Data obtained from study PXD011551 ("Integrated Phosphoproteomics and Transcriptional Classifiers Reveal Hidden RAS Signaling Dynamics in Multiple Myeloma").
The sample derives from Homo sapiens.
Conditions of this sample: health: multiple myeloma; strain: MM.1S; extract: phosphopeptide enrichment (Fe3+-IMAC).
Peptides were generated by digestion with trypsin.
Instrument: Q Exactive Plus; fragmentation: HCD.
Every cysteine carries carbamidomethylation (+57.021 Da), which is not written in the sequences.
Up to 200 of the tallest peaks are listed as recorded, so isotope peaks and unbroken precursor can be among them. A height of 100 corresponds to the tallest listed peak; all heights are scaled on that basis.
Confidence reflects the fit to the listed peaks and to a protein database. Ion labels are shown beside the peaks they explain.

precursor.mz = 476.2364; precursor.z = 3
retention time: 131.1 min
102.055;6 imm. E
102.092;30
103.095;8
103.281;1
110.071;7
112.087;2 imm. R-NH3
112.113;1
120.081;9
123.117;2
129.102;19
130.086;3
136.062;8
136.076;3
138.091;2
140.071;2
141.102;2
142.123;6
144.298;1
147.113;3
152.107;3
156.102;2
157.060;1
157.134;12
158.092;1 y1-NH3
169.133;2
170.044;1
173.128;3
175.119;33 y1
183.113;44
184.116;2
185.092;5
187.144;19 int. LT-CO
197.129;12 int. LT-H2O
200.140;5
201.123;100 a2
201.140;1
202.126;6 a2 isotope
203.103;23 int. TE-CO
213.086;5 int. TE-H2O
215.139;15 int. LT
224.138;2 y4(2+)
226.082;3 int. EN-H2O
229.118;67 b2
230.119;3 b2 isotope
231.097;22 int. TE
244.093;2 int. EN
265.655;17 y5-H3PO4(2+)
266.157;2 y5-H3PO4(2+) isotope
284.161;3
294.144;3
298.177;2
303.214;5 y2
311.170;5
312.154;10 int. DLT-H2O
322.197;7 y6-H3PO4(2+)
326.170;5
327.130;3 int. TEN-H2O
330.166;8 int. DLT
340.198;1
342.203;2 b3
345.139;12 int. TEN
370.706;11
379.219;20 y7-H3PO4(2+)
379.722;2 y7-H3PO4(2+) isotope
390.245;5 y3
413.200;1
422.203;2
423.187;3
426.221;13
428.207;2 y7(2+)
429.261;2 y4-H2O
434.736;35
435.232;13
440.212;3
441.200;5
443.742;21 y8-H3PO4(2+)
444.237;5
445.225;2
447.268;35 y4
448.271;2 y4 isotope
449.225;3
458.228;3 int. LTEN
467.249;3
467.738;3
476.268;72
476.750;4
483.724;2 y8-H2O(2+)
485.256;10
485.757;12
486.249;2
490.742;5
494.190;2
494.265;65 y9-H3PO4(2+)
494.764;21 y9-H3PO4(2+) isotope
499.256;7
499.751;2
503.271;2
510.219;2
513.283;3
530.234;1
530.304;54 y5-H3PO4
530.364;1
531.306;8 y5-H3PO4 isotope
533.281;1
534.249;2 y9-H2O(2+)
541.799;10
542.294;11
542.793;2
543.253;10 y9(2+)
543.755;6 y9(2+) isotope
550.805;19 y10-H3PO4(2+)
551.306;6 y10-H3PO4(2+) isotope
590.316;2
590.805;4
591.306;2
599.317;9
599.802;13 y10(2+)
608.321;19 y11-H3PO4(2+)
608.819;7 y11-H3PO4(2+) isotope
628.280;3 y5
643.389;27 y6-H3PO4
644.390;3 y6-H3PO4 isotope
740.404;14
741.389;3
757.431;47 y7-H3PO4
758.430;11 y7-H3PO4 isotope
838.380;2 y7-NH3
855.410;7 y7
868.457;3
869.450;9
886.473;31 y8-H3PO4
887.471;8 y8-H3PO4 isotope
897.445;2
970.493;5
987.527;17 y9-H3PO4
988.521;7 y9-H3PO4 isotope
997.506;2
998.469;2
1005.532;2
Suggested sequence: LDLTENLT[Phospho]GSKR, 0.99
Chemical formula: C56H100N17O24P; Precursor mass error: +0.6 ppm; Matched intensity: 63%; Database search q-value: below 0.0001; Measured neutral mass: 1425.687 Da; Stretches of unproven order: L1-D2, T4-E5, N6-L7